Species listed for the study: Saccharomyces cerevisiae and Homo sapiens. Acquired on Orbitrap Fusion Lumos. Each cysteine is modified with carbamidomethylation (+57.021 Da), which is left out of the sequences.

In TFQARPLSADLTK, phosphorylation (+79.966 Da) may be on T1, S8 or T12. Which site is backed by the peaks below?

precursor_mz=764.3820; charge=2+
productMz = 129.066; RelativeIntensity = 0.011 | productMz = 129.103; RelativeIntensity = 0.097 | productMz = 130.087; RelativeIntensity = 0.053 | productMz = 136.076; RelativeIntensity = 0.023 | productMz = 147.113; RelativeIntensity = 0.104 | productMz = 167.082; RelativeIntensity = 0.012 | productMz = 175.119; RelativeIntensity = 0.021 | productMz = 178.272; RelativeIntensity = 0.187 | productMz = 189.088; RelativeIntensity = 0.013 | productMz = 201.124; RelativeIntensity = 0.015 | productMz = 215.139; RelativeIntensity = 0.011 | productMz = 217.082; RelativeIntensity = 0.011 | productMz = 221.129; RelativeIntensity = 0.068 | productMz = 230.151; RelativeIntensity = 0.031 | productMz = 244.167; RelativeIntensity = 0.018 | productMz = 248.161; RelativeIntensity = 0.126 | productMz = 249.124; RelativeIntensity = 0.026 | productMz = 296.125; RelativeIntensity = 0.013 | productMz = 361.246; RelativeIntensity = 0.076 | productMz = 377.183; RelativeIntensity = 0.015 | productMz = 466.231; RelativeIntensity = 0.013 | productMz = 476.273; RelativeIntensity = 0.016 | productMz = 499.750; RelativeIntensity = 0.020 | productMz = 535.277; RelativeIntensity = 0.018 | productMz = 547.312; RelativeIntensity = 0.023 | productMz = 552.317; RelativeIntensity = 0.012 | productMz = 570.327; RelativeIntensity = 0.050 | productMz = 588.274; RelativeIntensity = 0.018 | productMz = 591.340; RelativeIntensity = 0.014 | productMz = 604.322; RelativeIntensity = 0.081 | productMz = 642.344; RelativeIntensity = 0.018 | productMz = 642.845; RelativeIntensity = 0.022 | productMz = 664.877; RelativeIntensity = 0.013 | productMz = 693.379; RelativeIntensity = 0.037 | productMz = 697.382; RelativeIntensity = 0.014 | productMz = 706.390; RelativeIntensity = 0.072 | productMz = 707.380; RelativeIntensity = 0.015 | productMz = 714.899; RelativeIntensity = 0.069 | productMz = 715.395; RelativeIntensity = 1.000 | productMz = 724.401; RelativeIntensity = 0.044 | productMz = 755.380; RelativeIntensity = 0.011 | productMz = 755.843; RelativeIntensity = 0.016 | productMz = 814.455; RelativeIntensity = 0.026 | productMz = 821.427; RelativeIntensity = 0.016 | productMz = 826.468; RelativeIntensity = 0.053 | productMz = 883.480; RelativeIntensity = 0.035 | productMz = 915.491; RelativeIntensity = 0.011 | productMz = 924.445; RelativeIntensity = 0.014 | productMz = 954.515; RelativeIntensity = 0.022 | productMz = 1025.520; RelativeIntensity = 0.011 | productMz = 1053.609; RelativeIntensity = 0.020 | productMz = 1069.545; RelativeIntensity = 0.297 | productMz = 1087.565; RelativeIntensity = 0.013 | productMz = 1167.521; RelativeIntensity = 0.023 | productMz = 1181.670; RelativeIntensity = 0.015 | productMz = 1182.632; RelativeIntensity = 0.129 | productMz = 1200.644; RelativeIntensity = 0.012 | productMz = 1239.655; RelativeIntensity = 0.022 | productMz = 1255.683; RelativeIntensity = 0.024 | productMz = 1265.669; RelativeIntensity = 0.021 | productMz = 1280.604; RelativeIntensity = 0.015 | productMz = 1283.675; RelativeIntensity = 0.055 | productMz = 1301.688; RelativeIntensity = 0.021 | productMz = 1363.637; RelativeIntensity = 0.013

The observation of y2 at 248.161, y3 at 361.246 and y5 at 547.312 is consistent with S8 and inconsistent with T12. The evidence from b2 at 249.124, b5 at 604.322 and b7 at 814.455 fits S8 and not T1. TFQARPLS(+79.97)ADLTK, modified at S8.

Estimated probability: 0.99
Explained peaks: 129.103 y1-H2O | 130.087 y1-NH3 | 147.113 y1 | 215.139 int. LT | 221.129 a2 | 230.151 y2-H2O | 248.161 y2 | 249.124 b2 | 361.246 y3 | 377.183 b3 | 476.273 y4 | 535.277 b10-H3PO4++ | 547.312 y5 | 591.340 y11-H3PO4++ | 604.322 b5 | 642.344 b12-H3PO4++ | 642.845 b12-H3PO4++ iso1 | 664.877 y12-H3PO4++ | 715.395 precursor-H3PO4++ | 755.380 precursor-H2O++ | 814.455 b7 | 826.468 y8-H3PO4 | 883.480 b8-H3PO4 | 924.445 y8 | 954.515 b9-H3PO4 | 1053.609 y10-H3PO4 | 1069.545 b10-H3PO4 | 1167.521 b10 | 1181.670 y11-H3PO4 | 1182.632 b11-H3PO4 | 1280.604 b11 | 1283.675 b12-H3PO4 | 1363.637 b12-H2O